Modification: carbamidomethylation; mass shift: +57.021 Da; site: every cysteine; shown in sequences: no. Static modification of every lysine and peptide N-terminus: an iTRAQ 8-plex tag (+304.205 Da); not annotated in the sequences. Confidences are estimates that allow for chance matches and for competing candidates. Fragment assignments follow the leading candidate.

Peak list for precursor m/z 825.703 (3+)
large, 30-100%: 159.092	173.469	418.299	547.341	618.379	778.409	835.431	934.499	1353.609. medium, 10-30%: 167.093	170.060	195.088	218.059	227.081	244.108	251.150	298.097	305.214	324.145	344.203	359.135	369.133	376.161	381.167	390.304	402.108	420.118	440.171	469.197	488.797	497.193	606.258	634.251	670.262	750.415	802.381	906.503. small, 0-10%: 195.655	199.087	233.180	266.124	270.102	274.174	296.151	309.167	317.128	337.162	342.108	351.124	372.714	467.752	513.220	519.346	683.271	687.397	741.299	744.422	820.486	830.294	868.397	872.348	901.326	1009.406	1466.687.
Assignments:
159.092 → imm(W)
167.093 → int. GH-CO
195.088 → int. GH
218.059 → int. CG
244.108 → int. WG
251.150 → int. IH
266.124 → int. AGH
270.102 → int. HC-CO
296.151 → int. HW-CO
298.097 → int. HC
305.214 → tag ion
317.128 → int. CGV
324.145 → int. HW
337.162 → int. AAGH
359.135 → y3-NH3+
369.133 → int. HCA
376.161 → y3+
381.167 → int. GHW
390.304 → a1+
418.299 → b1+
420.118 → int. CGSD
440.171 → int. HCAA
513.220 → y4+
519.346 → a2+
547.341 → b2+
618.379 → b3+
750.415 → a4+
778.409 → b4+
802.381 → b12++
835.431 → b5+
872.348 → y8+
906.503 → a6+
934.499 → b6+
1009.406 → y9+
1353.609 → b10+
1466.687 → b11+
Peptide call: IEACGVCGSDIHCAAGHWGN (confidence 0.99)
Mods: only the fixed ones | Elemental formula: C95[13C]7H155N32[15N]O33S3 | Share of listed intensity explained: 69% | Cleavages seen: 11 of 19 | Protein's organism: Saccharomyces cerevisiae | Cleavage: one end was not made by the enzyme

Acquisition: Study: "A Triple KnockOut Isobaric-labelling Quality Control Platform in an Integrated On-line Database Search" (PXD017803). Sampled organism(s): Saccharomyces cerevisiae. For digestion, trypsin was used. The data were collected using HCD fragmentation.